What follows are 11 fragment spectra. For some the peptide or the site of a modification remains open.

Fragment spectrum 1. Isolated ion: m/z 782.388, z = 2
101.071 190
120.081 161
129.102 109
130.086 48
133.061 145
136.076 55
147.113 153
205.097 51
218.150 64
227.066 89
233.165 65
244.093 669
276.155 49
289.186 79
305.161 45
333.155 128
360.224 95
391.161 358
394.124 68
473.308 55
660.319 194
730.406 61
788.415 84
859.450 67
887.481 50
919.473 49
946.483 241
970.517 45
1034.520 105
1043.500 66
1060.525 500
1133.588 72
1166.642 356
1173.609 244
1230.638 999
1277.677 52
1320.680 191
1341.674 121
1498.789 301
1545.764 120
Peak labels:
y1: 147.11
y2: 218.15
y3: 289.19
y4: 360.22
y5: 473.31
y7: 730.41
y8: 859.45
y9: 946.48
y10: 1060.53
y11: 1173.61
y12: 1320.68
b2: 244.09
b3: 391.16
y1-H2O: 129.10
y1-NH3: 130.09
y10-NH3: 1043.50
b2-NH3: 227.07
imm(Q): 101.07
imm(F): 120.08
Assignment: DQFLNSEQELAAAK
Posterior probability: 99%
Not ruled out: none found
Formula: C67H106N18O25 | Calculated mass: 1562.7577 Da | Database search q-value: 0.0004 | Observed mass: 1562.761 Da

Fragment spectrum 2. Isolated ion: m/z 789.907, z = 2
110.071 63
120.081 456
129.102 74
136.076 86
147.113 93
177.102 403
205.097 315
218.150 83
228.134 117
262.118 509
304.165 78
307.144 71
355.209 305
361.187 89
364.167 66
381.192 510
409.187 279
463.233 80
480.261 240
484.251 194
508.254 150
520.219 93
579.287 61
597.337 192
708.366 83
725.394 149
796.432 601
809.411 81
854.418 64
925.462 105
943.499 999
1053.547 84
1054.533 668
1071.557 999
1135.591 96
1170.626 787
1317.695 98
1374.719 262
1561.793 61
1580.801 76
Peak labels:
y1: 147.11
y2: 218.15
y3: 355.21
y4: 484.25
y5: 597.34
y6: 725.39
y7: 796.43
y8: 943.50
y9: 1071.56
y10: 1170.63
y11: 1317.70
y12: 1374.72
b2: 205.10
b3: 262.12
b4: 409.19
b5: 508.25
b8: 854.42
y1-H2O: 129.10
y6-NH3: 708.37
y9-H2O: 1053.55
y9-NH3: 1054.53
a2: 177.10
a4: 381.19
a5: 480.26
int VQ: 228.13
int GFV: 304.17
imm(H): 110.07
imm(F): 120.08
Assignment: GFGFVQFAQLEHAK
Posterior probability: 99%
Not ruled out: none found
Formula: C75H107N19O19 | Calculated mass: 1577.7991 Da | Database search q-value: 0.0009 | Observed mass: 1577.799 Da

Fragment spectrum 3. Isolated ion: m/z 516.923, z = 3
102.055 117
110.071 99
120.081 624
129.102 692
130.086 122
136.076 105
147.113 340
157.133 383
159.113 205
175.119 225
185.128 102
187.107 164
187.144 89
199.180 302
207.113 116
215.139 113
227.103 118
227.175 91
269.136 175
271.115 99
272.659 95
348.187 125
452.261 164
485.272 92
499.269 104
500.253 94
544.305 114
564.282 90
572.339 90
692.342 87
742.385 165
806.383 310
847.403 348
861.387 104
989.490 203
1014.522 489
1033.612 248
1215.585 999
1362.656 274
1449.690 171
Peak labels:
y1: 147.11
y1-H2O: 129.10
y1-NH3: 130.09
b4-H2O: 500.25
imm(E): 102.06
imm(Y): 136.08
Assignment: KEYPIDPSM(ox)PDIK
Posterior probability: 60%
Not ruled out: TDSFEPPLELC(cam)LK [5%]
Another sequence also explains some of the peaks.
Observed mass: 1547.747 Da

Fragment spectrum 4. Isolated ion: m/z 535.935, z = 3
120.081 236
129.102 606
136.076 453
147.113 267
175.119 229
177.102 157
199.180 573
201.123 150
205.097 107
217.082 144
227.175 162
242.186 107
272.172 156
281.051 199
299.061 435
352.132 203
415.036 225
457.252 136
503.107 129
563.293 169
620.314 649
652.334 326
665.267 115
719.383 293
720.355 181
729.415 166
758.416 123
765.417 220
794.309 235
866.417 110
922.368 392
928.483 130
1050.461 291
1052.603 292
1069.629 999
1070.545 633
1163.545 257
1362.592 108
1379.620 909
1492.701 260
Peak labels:
y1: 175.12
y5: 665.27
y6: 794.31
y7: 922.37
y8: 1050.46
y9: 1163.55
y11: 1379.62
y12: 1492.70
b2: 227.18
y11-NH3: 1362.59
a2: 199.18
Assignment: LLSELKQETDNC(cam)R
Posterior probability: 99%
Not ruled out: none found
Formula: C65H112N20O25S | Calculated mass: 1604.7828 Da | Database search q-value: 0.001 | Observed mass: 1604.783 Da

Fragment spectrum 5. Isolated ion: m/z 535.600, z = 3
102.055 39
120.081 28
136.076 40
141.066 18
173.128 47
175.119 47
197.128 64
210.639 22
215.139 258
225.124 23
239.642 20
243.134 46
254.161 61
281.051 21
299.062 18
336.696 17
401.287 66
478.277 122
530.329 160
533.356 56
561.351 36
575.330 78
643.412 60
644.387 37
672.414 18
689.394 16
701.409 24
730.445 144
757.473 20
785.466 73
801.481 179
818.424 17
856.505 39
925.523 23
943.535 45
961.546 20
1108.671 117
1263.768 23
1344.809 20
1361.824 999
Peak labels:
b2-H2O: 141.07
imm(E): 102.06
imm(F): 120.08
imm(Y): 136.08
Assignment: GTAFIVYEDIYDAK
Posterior probability: 60%
Not ruled out: none found
Observed mass: 1603.778 Da

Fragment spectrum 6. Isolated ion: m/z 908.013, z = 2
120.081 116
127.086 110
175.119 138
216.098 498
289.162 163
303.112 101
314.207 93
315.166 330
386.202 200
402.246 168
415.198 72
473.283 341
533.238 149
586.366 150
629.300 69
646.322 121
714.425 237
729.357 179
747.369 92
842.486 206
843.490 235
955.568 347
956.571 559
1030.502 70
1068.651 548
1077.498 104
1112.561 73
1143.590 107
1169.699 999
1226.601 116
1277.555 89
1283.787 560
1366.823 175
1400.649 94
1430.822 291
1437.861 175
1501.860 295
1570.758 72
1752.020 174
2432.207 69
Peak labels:
y1: 175.12
y2: 289.16
y3: 402.25
y4: 473.28
y5: 586.37
y6: 714.43
y7: 842.49
y8: 955.57
y9: 1068.65
y10: 1169.70
b2: 216.10
b3: 315.17
b4: 386.20
b5: 533.24
b6: 646.32
b7: 747.37
b6-NH3: 629.30
b7-H2O: 729.36
Assignment: TNVAM(ox)LTILQQIALNR
Posterior probability: 99%
Not ruled out: none found
Formula: C78H139N23O24S | Calculated mass: 1814.0084 Da | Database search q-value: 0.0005 | Observed mass: 1814.011 Da

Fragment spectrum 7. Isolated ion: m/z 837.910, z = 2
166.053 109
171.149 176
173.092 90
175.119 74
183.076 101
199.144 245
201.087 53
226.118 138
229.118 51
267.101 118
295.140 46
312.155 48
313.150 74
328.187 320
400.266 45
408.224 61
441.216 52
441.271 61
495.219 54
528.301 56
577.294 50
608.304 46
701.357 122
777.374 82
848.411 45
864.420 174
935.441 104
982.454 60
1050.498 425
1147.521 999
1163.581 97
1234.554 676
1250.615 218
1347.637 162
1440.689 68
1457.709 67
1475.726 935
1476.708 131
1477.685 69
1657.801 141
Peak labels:
y1: 175.12
y5: 577.29
y7: 777.37
y8: 848.41
y9: 935.44
y11: 1147.52
y12: 1234.55
y13: 1347.64
b2: 199.14
b3: 328.19
b4: 441.27
b5: 528.30
a2: 171.15
int AE-CO: 173.09
int AE-H2O: 183.08
int AE: 201.09
int VE: 229.12
Assignment: VVEISPDSAAESSIDR
Posterior probability: 99%
Not ruled out: none found
Formula: C69H115N19O29 | Calculated mass: 1673.8108 Da | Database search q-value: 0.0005 | Observed mass: 1673.805 Da

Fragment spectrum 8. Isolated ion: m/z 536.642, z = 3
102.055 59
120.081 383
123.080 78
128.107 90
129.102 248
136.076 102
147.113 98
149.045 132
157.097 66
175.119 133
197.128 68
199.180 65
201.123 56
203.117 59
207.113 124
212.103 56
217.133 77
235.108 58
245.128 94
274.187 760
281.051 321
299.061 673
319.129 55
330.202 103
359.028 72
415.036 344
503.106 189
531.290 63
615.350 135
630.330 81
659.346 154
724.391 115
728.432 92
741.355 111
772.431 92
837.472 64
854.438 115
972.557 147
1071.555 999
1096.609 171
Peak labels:
y1: 175.12
y2: 274.19
y4: 531.29
y5: 659.35
y6: 772.43
y9: 1096.61
b2: 157.10
a2: 129.10
imm(E): 102.06
Assignment: GVELLPNILQQEVR
Posterior probability: 99%
Not ruled out: none found
Formula: C71H122N20O22 | Calculated mass: 1606.9043 Da | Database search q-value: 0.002 | Observed mass: 1606.904 Da

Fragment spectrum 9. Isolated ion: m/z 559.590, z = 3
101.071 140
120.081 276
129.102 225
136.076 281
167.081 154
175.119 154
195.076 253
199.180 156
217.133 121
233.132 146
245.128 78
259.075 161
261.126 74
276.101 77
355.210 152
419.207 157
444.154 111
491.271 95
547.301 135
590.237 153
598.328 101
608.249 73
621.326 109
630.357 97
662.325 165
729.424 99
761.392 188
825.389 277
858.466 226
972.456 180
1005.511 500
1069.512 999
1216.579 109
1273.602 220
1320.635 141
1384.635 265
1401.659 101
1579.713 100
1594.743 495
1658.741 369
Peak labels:
y1: 175.12
y3: 419.21
y4: 547.30
y5: 662.33
y6: 825.39
y7: 972.46
y8: 1069.51
y9: 1216.58
y10: 1273.60
y11: 1401.66
b2: 276.10
b5: 608.25
y3-CH4SO: 355.21
y5-CH4SO: 598.33
y6-CH4SO: 761.39
y8-CH4SO: 1005.51
y11-NH3: 1384.64
b2-NH3: 259.08
b4-NH3: 444.15
b5-H2O: 590.24
a1: 101.07
int FP-CO: 217.13
int FP: 245.13
imm(F): 120.08
imm(Y): 136.08
Assignment: QM(ox)QGFPFYDKPM(ox)R
Posterior probability: 99%
Not ruled out: none found
Formula: C75H109N19O21S2 | Calculated mass: 1675.7487 Da | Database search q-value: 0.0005 | Observed mass: 1675.748 Da

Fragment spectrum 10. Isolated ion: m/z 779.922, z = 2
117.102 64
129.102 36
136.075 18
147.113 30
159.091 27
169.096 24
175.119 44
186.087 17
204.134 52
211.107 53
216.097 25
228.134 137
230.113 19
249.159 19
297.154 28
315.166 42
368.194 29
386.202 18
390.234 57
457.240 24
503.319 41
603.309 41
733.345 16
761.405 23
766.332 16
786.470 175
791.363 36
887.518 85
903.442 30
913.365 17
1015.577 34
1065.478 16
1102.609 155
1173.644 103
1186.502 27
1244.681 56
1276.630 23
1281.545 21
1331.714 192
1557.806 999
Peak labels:
y1: 147.11
y2: 204.13
y4: 390.23
y5: 503.32
y8: 786.47
y9: 887.52
y10: 1015.58
y11: 1102.61
y12: 1173.64
y13: 1244.68
y14: 1331.71
b2: 228.13
b3: 315.17
b4: 386.20
b5: 457.24
y1-H2O: 129.10
b2-NH3: 211.11
b3-H2O: 297.15
b4-H2O: 368.19
int QS: 216.10
int QT: 230.11
Assignment: VQSAASQTPSVLSVGK
Posterior probability: 99%
Not ruled out: none found
Formula: C66H115N19O24 | Calculated mass: 1557.8362 Da | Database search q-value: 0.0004 | Observed mass: 1557.829 Da

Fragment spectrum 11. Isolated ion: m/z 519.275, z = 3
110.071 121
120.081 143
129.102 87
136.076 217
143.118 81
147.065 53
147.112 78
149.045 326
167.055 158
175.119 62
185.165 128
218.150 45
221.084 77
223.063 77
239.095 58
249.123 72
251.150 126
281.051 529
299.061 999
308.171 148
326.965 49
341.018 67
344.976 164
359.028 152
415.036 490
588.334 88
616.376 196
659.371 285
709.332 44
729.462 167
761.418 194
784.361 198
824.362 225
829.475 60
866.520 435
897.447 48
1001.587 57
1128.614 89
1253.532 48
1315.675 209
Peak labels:
y1: 147.11
y2: 218.15
y5: 588.33
y6: 659.37
y8: 829.48
b2: 251.15
b7: 784.36
b8: 897.45
y1-H2O: 129.10
b6-H2O: 709.33
imm(H): 110.07
imm(Y): 136.08
Assignment: IHPESYGLAQELAK
Posterior probability: 99%
Not ruled out: none found
Formula: C70H110N18O22 | Calculated mass: 1554.8042 Da | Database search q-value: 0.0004 | Observed mass: 1554.803 Da

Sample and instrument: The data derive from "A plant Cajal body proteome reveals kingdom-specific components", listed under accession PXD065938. The sample derives from Nicotiana benthamiana. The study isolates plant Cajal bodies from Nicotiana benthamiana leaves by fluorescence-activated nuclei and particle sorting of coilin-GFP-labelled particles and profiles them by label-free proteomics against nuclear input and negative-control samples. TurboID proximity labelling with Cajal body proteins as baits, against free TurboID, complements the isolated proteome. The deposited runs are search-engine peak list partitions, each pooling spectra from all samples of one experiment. The enzyme used for digestion was trypsin. These are deconvoluted peaks, so an ion of higher charge, the precursor included, can appear at its 1+ m/z.